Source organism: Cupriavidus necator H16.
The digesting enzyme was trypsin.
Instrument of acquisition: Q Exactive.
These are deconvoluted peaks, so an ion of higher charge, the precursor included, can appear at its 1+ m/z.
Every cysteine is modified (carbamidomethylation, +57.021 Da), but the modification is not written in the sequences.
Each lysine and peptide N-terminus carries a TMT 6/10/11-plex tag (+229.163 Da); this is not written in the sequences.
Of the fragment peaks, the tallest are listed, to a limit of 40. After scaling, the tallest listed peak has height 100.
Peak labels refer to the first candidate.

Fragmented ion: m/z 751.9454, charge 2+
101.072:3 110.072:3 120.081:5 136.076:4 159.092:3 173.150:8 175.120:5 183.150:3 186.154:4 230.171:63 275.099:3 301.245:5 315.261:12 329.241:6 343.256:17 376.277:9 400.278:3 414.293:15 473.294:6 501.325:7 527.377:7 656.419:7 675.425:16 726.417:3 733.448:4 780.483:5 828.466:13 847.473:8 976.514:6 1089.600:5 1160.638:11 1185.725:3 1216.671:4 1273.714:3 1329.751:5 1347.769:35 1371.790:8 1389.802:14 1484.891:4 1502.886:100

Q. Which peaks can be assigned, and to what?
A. 230.171 -> cleaved tag, 315.261 -> a1, 343.256 -> b1, 414.293 -> b2, 527.377 -> b3, 656.419 -> b4, 675.425 -> y4, 828.466 -> b6, 847.473 -> y6, 976.514 -> y7, 1089.600 -> y8, 1160.638 -> y9, 1185.725 -> b7, 1371.790 -> b9, 1502.886 -> prec

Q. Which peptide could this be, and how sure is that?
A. LALEGDKGEL
Confidence in the match: confident, 99%